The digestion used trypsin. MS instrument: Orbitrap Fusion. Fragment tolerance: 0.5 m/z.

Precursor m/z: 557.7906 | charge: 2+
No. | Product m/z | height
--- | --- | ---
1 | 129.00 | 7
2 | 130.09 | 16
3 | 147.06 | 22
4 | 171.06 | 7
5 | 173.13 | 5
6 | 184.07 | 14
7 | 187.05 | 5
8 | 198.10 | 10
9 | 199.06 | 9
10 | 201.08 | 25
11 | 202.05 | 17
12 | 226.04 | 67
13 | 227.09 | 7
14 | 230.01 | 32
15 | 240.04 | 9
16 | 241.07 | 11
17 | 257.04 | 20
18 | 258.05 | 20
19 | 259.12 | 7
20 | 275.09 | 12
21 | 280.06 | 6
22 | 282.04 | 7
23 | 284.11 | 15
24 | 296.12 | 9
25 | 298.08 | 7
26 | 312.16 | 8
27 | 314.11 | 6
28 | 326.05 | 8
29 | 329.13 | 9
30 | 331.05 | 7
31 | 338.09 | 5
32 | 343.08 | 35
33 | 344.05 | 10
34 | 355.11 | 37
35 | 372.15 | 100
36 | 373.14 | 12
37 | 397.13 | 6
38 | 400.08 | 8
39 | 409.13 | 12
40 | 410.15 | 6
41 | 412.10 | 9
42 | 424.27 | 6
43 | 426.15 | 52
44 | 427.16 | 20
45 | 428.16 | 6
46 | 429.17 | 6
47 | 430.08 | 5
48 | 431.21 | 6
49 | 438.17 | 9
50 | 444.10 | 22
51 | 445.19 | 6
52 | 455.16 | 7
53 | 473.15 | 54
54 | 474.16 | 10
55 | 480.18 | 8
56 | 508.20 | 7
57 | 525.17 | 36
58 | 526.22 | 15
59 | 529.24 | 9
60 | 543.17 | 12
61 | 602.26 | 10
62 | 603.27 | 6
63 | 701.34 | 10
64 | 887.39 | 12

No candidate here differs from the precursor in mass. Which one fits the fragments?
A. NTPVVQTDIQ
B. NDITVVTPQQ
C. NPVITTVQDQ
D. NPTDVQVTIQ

NDITVVTPQQ, labeled B. Counting the matched b and y ions gives 2 for A, 8 for B, 3 for C and 2 for D.

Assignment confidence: 99%
Matched peaks: 129.00: y1-H2O; 147.06: y1; 230.01: b2; 257.04: y2-H2O; 258.05: y2-NH3; 275.09: y2; 326.05: b3-NH3; 343.08: b3; 355.11: y3-NH3; 372.15: y3; 373.14: y3 isotope; 426.15: b4-H2O; 444.10: b4; 445.19: b4 isotope; 455.16: y4-H2O; 473.15: y4; 474.16: y4 isotope; 525.17: b5-H2O; 543.17: b5